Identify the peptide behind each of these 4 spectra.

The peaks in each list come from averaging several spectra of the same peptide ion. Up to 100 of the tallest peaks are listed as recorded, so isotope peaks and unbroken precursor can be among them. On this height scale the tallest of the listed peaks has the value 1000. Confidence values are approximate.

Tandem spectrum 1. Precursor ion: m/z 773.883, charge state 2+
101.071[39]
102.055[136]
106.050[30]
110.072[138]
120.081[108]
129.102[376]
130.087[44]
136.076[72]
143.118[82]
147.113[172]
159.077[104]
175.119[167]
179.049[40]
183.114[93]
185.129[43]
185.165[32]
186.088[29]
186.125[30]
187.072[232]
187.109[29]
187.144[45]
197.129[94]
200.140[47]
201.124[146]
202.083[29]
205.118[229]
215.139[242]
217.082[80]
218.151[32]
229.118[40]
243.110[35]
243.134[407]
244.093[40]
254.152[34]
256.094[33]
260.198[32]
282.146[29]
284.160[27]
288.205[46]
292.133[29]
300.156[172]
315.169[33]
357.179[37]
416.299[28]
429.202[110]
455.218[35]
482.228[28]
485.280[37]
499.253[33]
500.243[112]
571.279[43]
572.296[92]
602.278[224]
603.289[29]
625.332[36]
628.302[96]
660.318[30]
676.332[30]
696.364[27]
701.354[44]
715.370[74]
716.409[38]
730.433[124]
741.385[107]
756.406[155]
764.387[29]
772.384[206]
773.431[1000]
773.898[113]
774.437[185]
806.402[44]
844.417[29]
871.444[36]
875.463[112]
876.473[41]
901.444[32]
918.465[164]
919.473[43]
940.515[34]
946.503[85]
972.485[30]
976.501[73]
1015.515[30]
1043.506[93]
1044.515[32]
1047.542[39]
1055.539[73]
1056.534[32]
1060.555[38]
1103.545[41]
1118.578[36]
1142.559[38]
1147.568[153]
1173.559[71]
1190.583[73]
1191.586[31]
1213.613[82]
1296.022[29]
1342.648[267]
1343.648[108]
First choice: DALEAAGLKADSAEVS
Match confidence: 99%
Peak labels: 1342.648 b14, 187.072 b2, 205.118 y2, 300.156 b3, 102.055 Imm-E, 773.898 prec^2, 500.243 b5, 429.202 b4, 1343.648 b14 M+1, 741.385 b8, 159.077 a2, 628.302 b7, 1213.613 b13, 976.501 y10, 1055.539 b11, 806.402 y8, 571.279 b6, 1047.542 y11, 1142.559 b12, 1118.578 y12, 940.515 b10, 315.169 int. KAD, 1056.534 b11 M+1, 106.050 y1, 187.109 y2-H2O, 282.146 b3-H2O, 482.228 b5-H2O

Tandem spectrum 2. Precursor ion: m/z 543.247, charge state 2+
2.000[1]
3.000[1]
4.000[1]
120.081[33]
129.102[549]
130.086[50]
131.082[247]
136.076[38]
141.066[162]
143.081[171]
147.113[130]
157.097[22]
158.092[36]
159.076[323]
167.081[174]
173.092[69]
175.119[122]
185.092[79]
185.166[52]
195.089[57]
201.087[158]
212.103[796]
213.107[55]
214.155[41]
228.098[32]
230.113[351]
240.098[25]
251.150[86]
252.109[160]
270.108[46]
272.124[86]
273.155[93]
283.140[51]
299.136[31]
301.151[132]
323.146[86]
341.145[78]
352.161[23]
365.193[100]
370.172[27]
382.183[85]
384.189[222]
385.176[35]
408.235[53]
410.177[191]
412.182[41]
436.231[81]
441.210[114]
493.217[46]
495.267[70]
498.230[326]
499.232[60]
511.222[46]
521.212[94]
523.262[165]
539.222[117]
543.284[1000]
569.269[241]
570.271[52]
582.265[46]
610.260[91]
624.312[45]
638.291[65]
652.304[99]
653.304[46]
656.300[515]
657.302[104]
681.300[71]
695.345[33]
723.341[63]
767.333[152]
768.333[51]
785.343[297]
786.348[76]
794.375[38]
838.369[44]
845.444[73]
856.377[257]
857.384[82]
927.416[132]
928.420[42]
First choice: ASAAESAGGHLD
Match confidence: 99%
Peak labels: 212.103 b3-H2O, 656.300 y7, 230.113 b3, 498.230 y5, 159.076 b2, 785.343 y8, 856.377 y9, 131.082 a2, 569.269 y6, 384.189 y3, 143.081 int. AA, 141.066 b2-H2O, 252.109 int. GGH, 201.087 int. AE, 767.333 y8-H2O, 301.151 b4, 927.416 y10, 441.210 y4, 657.302 y7 M+1, 365.193 int. GGHL, 273.155 a4, 272.124 int. AAE, 251.150 int. HL, 323.146 int. AGGH, 857.384 y9 M+1, 786.348 y8 M+1, 173.092 int. AE-CO, 638.291 y7-H2O, 499.232 y5 M+1, 195.089 int. GH, 213.107 b3-H2O M+1, 570.271 y6 M+1, 283.140 b4-H2O, 768.333 y8-H2O M+1, 838.369 y9-H2O, 928.420 y10 M+1, 412.182 b5-H2O

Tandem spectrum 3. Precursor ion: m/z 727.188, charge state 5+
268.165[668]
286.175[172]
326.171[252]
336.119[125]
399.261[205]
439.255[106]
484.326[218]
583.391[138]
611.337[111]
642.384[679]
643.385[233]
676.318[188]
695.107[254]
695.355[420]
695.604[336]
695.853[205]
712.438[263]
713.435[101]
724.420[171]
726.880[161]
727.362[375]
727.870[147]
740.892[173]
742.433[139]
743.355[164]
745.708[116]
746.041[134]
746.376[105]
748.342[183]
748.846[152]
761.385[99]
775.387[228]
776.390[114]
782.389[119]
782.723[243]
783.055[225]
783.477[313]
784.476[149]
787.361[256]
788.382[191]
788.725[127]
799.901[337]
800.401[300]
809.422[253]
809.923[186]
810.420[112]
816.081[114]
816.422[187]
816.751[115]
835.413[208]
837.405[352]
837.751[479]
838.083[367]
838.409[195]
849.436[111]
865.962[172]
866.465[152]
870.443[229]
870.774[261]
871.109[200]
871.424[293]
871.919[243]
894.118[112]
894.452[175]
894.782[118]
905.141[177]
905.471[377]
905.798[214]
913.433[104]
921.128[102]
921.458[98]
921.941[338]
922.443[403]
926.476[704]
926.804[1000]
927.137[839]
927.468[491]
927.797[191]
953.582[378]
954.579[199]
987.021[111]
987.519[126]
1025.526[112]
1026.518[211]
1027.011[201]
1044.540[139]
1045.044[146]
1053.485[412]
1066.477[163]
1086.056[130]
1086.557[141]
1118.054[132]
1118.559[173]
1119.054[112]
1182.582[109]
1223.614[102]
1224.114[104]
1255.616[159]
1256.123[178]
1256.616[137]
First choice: ATLLIETLPAVFQM[Oxidation]DEILHALRDHIVGLNC[Carbamidomethyl]GR
Match confidence: 99%
Peak labels: 926.804 y24^3 M+1, 927.137 y24^3 M+2, 926.476 y24^3, 268.165 b3-H2O, 927.468 y24^3 M+3, 837.751 y21^3 M+1, 838.083 y21^3 M+2, 837.405 y21^3, 870.774 y22^3 M+1, 809.422 y14^2, 870.443 y22^3, 775.387 y7, 399.261 b4, 871.109 y22^3 M+2, 838.409 y21^3 M+3, 676.318 y6, 809.923 y14^2 M+1, 1256.123 y21^2 M+1, 894.452 y23^3 M+1, 1118.559 y19^2 M+1, 740.892 y13^2, 865.962 y15^2, 286.175 b3, 724.420 b7-H2O, 1255.616 y21^2, 866.465 y15^2 M+1, 1045.044 y18^2 M+1, 1086.557 y19-CH4SO^2 M+1, 742.433 b7, 1044.540 y18^2, 1256.616 y21^2 M+2, 746.041 y19^3 M+1, 1118.054 y19^2, 1086.056 y19-CH4SO^2, 987.519 y17^2 M+1, 894.782 y23^3 M+2, 745.708 y19^3, 776.390 y7 M+1, 894.118 y23^3, 1119.054 y19^2 M+2, 810.420 y14^2 M+2, 1025.526 y9, 987.021 y17^2, 746.376 y19^3 M+2, 1224.114 y21-CH4SO^2 M+1, 1223.614 y21-CH4SO^2

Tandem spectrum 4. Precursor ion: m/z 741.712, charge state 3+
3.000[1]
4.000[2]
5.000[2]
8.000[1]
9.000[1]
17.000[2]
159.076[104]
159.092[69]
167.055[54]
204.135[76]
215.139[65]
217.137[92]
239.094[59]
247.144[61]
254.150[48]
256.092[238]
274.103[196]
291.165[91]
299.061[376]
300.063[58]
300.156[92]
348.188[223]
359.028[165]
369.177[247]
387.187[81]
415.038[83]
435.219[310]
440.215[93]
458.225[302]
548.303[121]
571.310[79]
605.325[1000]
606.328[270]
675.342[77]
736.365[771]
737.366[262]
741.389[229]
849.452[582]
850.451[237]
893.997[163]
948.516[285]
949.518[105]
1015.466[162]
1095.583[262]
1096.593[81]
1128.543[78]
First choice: DASLAIEEGEIFVIMGLSGSGK
Match confidence: 99%
Peak labels: 605.325 y7, 736.365 y8, 849.452 y9, 435.219 y5, 458.225 b5, 948.516 y10, 606.328 y7 M+1, 1095.583 y11, 737.366 y8 M+1, 369.177 b4-H2O, 256.092 b3-H2O, 850.451 y9 M+1, 348.188 y4, 274.103 b3, 1015.466 b10, 548.303 y6, 949.518 y10 M+1, 159.076 a2, 440.215 b5-H2O, 300.156 int. GEI, 291.165 y3, 387.187 b4, 1096.593 y11 M+1, 571.310 b6, 1128.543 b11, 204.135 y2, 247.144 int. FV

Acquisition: Species: Escherichia coli. Precursors were fragmented using HCD.